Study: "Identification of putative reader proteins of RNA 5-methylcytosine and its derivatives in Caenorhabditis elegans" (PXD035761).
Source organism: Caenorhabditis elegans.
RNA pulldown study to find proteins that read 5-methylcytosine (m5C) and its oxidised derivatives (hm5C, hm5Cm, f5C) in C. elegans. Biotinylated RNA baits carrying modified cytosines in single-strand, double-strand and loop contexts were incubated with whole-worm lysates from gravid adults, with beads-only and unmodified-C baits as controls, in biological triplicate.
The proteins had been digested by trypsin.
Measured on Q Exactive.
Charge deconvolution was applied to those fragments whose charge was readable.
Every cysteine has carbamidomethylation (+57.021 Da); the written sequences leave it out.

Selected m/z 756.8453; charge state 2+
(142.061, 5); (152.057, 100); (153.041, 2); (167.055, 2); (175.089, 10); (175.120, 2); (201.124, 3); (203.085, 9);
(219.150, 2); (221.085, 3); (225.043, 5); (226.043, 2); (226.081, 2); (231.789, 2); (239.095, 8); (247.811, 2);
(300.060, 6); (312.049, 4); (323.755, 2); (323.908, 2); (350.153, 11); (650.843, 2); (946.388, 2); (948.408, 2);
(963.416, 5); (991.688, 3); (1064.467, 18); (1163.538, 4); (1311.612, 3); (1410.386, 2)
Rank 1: AMFVTNCQLDGEK
Estimated confidence: 90%
Could also be: nothing close
Calculated monoisotopic mass: 1511.6749 Da; Error: +0.8 ppm; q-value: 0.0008; Source protein: E2F-associated phosphoprotein (CELE_F48E8.2, Q09395); Residues: 390-402; Observed mass: 1511.676 Da; Residues the ladder does not order: A1-M2, N6-K13
Fragment assignments:
(142.061, 5) (n/a); (152.057, 100) (n/a); (153.041, 2) (n/a); (167.055, 2) (n/a); (175.089, 10) (a2); (175.120, 2) (n/a); (201.124, 3) (n/a); (203.085, 9) (b2);
(219.150, 2) (n/a); (221.085, 3) (n/a); (225.043, 5) (n/a); (226.043, 2) (n/a); (226.081, 2) (n/a); (231.789, 2) (n/a); (239.095, 8) (n/a); (247.811, 2) (n/a);
(300.060, 6) (n/a); (312.049, 4) (n/a); (323.755, 2) (n/a); (323.908, 2) (n/a); (350.153, 11) (b3); (650.843, 2) (n/a); (946.388, 2) (y8-17); (948.408, 2) (n/a);
(963.416, 5) (y8); (991.688, 3) (n/a); (1064.467, 18) (y9); (1163.538, 4) (y10); (1311.612, 3) (n/a); (1410.386, 2) (n/a)